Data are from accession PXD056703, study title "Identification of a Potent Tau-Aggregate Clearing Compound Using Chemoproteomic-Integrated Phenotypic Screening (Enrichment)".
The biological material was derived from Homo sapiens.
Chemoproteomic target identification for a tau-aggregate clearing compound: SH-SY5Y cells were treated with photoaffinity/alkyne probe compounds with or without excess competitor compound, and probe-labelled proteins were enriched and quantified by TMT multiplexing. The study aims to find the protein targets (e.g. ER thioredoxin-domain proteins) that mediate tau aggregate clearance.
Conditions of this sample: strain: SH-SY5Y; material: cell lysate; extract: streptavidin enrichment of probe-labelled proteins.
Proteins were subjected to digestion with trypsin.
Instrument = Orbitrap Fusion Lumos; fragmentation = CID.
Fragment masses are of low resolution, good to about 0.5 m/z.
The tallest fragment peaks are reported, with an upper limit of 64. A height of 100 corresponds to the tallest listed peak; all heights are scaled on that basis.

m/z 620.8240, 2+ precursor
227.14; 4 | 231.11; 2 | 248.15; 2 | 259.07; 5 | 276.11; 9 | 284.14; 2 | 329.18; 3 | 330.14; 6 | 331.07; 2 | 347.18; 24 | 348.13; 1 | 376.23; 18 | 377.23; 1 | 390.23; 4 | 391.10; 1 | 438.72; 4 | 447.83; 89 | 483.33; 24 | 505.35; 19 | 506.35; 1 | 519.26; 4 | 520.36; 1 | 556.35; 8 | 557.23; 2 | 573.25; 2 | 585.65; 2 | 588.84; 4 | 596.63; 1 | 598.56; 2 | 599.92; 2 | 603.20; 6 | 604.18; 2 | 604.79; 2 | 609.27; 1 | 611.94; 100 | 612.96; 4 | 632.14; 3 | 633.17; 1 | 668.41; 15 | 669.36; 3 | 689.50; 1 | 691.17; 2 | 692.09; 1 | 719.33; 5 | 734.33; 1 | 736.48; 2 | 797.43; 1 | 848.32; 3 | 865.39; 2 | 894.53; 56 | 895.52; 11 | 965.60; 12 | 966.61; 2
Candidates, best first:
1) QFAPEYEK(+229.16) - 99%
Modified residues: a TMT 6/10/11-plex tag on K8 | Elemental formula: C55[13C]4H86N11[15N]O17 | Precursor error: -0.3 ppm | Backbone bonds with an ion: 5 of 7 | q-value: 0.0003 | Source protein: Protein disulfide-isomerase A4 (PDIA4, P13667) | Position in protein: 96-103 | Protein's organism: Homo sapiens
Explained peaks:
| m/z | ion |
|---|---|
| 248.15 | a2 |
| 259.07 | b2-NH3 |
| 276.11 | b2 |
| 329.18 | b3-H2O |
| 330.14 | b3-NH3 |
| 347.18 | b3 |
| 376.23 | y1 |
| 377.23 | y1 13C |
| 390.23 | y4-H2O++ |
| 438.72 | y5-H2O++ |
| 447.83 | y5++ |
| 483.33 | y6++ |
| 505.35 | y2 |
| 506.35 | y2 13C |
| 556.35 | b5-NH3 |
| 557.23 | b5-NH3 13C |
| 573.25 | b5 |
| 611.94 | p-H2O++ |
| 668.41 | y3 |
| 669.36 | y3 13C |
| 719.33 | b6-NH3 |
| 848.32 | b7-NH3 |
| 865.39 | b7 |
| 894.53 | y5 |
| 895.52 | y5 13C |
| 965.60 | y6 |
| 966.61 | y6 13C |